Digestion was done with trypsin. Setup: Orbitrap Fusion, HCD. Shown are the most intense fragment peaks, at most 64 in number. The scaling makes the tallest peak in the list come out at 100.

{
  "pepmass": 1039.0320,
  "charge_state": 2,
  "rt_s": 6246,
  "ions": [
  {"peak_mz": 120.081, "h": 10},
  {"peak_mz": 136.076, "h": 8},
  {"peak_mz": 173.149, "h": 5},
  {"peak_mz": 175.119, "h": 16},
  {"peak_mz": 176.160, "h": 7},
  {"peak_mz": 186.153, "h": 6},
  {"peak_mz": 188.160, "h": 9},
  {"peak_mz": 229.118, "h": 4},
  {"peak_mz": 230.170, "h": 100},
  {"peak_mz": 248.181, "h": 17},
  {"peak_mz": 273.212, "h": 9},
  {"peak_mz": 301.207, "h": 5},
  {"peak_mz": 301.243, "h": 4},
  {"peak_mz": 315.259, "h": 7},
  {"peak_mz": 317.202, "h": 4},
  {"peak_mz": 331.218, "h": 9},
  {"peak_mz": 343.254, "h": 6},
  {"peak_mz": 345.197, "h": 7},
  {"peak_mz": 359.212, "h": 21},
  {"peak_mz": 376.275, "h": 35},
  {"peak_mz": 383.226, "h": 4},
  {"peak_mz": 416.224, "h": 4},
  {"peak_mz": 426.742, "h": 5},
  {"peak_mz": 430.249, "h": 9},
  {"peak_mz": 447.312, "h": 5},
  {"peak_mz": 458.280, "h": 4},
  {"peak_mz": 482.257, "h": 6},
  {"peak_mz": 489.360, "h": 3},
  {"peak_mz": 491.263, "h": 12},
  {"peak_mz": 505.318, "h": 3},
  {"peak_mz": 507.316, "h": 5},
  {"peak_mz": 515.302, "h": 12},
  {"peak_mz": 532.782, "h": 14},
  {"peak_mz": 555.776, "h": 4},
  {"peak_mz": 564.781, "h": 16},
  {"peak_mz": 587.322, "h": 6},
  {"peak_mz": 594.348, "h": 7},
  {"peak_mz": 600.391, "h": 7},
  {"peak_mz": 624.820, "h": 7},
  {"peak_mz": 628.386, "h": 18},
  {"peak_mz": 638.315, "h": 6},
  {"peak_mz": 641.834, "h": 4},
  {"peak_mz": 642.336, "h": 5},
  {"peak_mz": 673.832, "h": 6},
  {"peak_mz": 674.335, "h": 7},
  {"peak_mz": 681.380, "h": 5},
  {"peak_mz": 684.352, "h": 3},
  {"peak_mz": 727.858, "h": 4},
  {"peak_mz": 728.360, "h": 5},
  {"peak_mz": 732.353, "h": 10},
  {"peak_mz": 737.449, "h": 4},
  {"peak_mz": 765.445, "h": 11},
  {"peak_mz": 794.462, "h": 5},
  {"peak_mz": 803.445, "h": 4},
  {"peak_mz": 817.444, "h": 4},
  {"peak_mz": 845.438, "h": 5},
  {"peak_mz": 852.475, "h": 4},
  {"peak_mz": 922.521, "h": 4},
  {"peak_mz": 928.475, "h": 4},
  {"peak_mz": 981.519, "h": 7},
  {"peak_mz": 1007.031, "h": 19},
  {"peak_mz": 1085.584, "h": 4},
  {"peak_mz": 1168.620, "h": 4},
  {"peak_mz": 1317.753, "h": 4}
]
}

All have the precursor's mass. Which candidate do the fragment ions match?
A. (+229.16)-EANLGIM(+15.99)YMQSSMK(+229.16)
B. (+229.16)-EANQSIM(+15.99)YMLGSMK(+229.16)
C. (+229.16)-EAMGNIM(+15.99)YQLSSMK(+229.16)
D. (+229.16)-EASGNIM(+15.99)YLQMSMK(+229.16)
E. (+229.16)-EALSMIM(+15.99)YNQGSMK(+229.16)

(+229.16)-EAMGNIM(+15.99)YQLSSMK(+229.16), choice C.

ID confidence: high
Peaks accounted for: imm(Y) (136.08) | intact tag (230.17) | a1 (331.22) | b1 (359.21) | y1 (376.28) | b2 (430.25) | y2 (507.32) | y3 (594.35) | y4 (681.38) | b5 (732.35) | y5 (794.46) | a6 (817.44) | b6 (845.44) | y6 (922.52) | b7-CH4SO (928.48) | p-CH4SO 2+ (1007.03) | y7 (1085.58) | y8-CH4SO (1168.62)